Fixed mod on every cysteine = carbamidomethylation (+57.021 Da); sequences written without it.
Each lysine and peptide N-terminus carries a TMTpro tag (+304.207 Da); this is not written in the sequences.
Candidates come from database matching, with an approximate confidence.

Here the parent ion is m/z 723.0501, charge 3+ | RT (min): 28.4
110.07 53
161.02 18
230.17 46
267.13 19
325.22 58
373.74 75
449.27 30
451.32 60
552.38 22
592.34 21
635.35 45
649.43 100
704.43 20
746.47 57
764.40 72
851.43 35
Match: GSWESQQENAPPTK [99%]
Modified residues: only the fixed ones
Formula: C82[13C]14H149N21[15N]4O31
Monoisotopic mass: 2166.1202 Da
Intensity explained: 62%
Backbone bonds with an ion: 8 of 13
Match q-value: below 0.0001
Organism: Mus musculus
Observed mass: 2166.128 Da
Marked peaks: y3++ at 325.22; y4++ at 373.74; b2 at 449.27; y1 at 451.32; y2 at 552.38; b3 at 635.35; y4 at 746.47; b4 at 764.40; b5 at 851.43

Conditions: The sample analysed here came from Mus musculus. The sample: material: medial prefrontal cortex. For digestion, trypsin was used. Mass spectrometer used: Orbitrap Fusion Lumos.